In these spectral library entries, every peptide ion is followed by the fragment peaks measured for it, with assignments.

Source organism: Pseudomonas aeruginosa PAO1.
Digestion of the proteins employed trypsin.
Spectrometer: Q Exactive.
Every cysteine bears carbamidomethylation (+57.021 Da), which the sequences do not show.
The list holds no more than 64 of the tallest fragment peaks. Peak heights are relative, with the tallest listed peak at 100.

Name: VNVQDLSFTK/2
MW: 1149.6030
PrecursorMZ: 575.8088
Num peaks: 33
155.082 9
169.097 15
186.124 34 a2
197.092 25 b2-17
201.124 10 internal LS
202.053 50
214.118 100 b2
219.079 66
226.119 10
244.093 12 internal QD
248.160 11 y2
256.143 7
261.154 7
267.110 8
268.166 7
284.139 41
313.186 11 b3
395.230 9 y3
397.222 15
403.231 34
481.246 9
482.263 37 y4
516.318 9
595.348 22 y5
625.353 8
710.373 35 y6
799.451 45
800.443 43
821.409 38 y7-17
838.429 14 y7
930.469 12
937.496 37 y8
1052.555 11
Estimated probability: 99%

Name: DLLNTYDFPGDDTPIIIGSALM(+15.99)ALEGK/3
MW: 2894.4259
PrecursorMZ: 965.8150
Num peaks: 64
183.148 38 internal PI-28
198.086 7 internal NT-18
199.179 13 internal LL-28
201.122 34 a2
204.133 36 y2
211.143 47 internal PI
216.097 21 internal NT
227.174 9 internal LL
228.133 9 internal LN
229.117 51 b2
270.106 14 internal PGD
311.170 8 internal LNT-18
315.165 23 y3-18
324.226 25 internal PII
329.180 14 internal LNT
332.162 14 internal ALM(+15.99)
333.175 32 y3
342.200 21 b3
380.144 8 internal TYD
385.134 32 internal PGDD
446.258 18 y4
456.244 12 b4
458.188 7
468.172 29
486.181 33 internal PGDDT
494.186 9 internal NTYD
517.295 23 y5
539.278 11 b5-18
557.290 20 b5
590.250 7
596.339 7
600.333 9 y6-64
607.269 7
660.332 10
664.331 22 y6
696.316 20
702.345 9 b6-18
703.327 7 b6-17
713.421 15
720.354 10 b6
777.413 24 y7
784.449 7 y8-64
809.406 20
818.358 7 b7-17
835.371 8 b7
848.449 15 y8
871.486 15 y9-64
922.481 10
928.505 45 y10-64
935.480 32 y9
937.457 7
957.483 8
957.988 10
974.490 8 y10-18
982.446 21 b8
992.504 100 y10
1041.587 29 y11-64
1105.585 53 y11
1154.665 11 y12-64
1218.671 26 y12
1365.816 7
1428.808 21 y14
1449.618 18 b13-18
1467.618 13 b13
Estimated probability: 99%

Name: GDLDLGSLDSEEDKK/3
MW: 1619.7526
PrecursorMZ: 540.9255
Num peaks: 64
156.102 2
171.112 8 internal LG
173.055 20 b2
173.128 16 internal SL-28
183.112 14 internal SL-18
185.164 4
201.123 100 internal SL
212.139 2
213.123 3
217.082 8 internal SE
226.118 4
229.118 51 internal DL
240.134 30
241.117 3
257.198 3 y2-18
258.144 18 a3
268.129 7 b3-18
275.208 39 y2
286.139 23 b3
311.171 7
314.098 3
316.150 8 y5-17^2+
337.150 3
344.145 3 internal DLD
355.160 17
356.107 2
373.171 17 a4
383.157 7 b4-18
390.234 13 y3
401.166 14 b4
425.693 3 y7^2+
461.151 4 internal DSEE
468.247 3
469.230 3
482.234 9 y8^2+
486.256 7
501.268 7 y4-18
516.750 2 y9-18^2+
519.278 13 y4
525.752 14 y9^2+
545.262 2
545.757 4
554.263 28 y10^2+
571.225 2
595.282 3
601.798 4 y11-18^2+
607.263 3
610.803 25 y11^2+
648.321 11 y5
659.310 4 y12-18^2+
664.340 3
668.316 14 y12^2+
689.254 2
717.344 3 y6-18
735.350 42 y6
785.461 8
820.434 6
832.374 7 y7-18
833.327 3
850.375 62 y7
963.460 20 y8
1050.492 13 y9
1089.507 7 y10-18
1107.516 48 y10
Estimated probability: 99%